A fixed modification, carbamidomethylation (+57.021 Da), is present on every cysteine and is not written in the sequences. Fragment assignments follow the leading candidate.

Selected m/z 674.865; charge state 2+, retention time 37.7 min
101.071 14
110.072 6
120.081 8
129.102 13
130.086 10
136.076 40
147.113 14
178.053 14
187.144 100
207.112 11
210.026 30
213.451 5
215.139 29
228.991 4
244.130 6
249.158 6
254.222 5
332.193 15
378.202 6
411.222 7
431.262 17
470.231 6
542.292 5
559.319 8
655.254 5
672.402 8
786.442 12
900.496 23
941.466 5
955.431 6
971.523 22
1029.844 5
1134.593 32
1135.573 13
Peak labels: 101.071: Imm-Q; 129.102: y1-H2O; 130.086: y1-NH3; 136.076: Imm-Y; 147.113: y1; 187.144: a2; 215.139: b2; 332.193: y3; 378.202: b3; 431.262: y4; 542.292: y5-NH3; 559.319: y5; 672.402: y6; 786.442: y7; 900.496: y8; 971.523: y9; 1134.593: y10
Interpretation: TIYANNLQVGQK, 0.99
Modifications: none
Elemental formula: C59H97N17O19
Monoisotopic mass: 1347.7147 Da
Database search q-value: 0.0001

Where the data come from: Digestion of the proteins employed trypsin. Note that the data were acquired on Q Exactive with HCD fragmentation.